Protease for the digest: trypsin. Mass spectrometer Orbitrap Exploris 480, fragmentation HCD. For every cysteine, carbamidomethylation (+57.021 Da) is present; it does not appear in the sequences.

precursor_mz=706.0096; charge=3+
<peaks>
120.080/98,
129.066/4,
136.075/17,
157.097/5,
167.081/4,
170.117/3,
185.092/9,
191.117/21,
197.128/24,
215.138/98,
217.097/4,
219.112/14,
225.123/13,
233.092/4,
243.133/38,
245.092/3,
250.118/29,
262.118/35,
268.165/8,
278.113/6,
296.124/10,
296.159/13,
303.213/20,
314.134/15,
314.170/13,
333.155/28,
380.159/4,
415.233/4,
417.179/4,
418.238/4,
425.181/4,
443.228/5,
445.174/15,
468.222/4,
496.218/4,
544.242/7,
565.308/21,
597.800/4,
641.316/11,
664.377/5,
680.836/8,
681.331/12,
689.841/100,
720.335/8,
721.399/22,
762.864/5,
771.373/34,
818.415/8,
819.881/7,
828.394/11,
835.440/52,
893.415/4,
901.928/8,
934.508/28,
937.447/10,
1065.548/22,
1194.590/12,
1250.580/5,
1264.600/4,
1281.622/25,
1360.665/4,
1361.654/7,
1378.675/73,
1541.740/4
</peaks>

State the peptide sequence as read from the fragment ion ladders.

Neutral precursor mass: 2115.007 Da, from m/z 706.0096 at charge 3+.

Take water plus a proton (19.018) as the start and read the y series from the C-terminus:
y2 303.213: +284.195 = maybe K + R; order not shown
y3 418.238: +115.025 = D
y4 565.308: +147.070 = F
y5 664.377: +99.069 = V
y6 721.399: +57.022 = G
y7 835.440: +114.041 = N
y8 934.508: +99.068 = V
y9 1065.548: +131.040 = M
y10 1194.590: +129.042 = E
y11 1281.622: +87.032 = S
y12 1378.675: +97.053 = P
y13 1541.740: +163.065 = Y
Difference between MH+ and the last y ion: 574.27 = unidentified residues

b ladder (N-terminus first), start = proton (1.007):
b2 243.133: +242.126 = maybe E + L/I, or K + N; order not shown
b3 314.170: +71.037 = A

Between the cleavages of b 314.170 and y 1541.740, by the precursor mass: 261.11 = maybe F + N; order not shown

So far the sequence reads [242.126]A[261.11]YPSEMVNGVFD[284.195], with masses in place of the unread parts.

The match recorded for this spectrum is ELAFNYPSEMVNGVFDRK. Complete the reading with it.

242.126 = EL (calculated 242.127)
261.11 = FN (calculated 261.111)
284.195 = RK (calculated 284.196)
Its calculated mass is 2115.010 Da, and the precursor gives 2115.007.

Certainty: very high
Identified fragments:
imm. F	120.080
imm. Y	136.075
internal-GV	157.097
internal-PS-H2O	167.081
internal-PS	185.092
internal-AF-CO	191.117
a2	215.138
internal-AF	219.112
b2-H2O	225.123
b2	243.133
internal-NY-CO	250.118
internal-FN	262.118
internal-NY	278.113
internal-PSE-H2O	296.124
b3-H2O	296.159
y2	303.213
internal-PSE	314.134
b3	314.170
internal-AFN	333.155
y3	418.238
internal-FNY	425.181
b4-H2O	443.228
internal-PSEM	445.174
internal-AFNY	496.218
internal-PSEMV	544.242
y4	565.308
y10^2+	597.800
y11^2+	641.316
y5	664.377
y12-H2O^2+	680.836
y12-NH3^2+	681.331
y12^2+	689.841
b6-H2O	720.335
y6	721.399
y13-NH3^2+	762.864
y13^2+	771.373
y7-NH3	818.415
y14-NH3^2+	819.881
y14^2+	828.394
y7	835.440
y15-NH3^2+	893.415
y15^2+	901.928
y8	934.508
y16^2+	937.447
y9	1065.548
y10	1194.590
y11-NH3	1264.600
y11	1281.622
y12-H2O	1360.665
y12-NH3	1361.654
y12	1378.675
y13	1541.740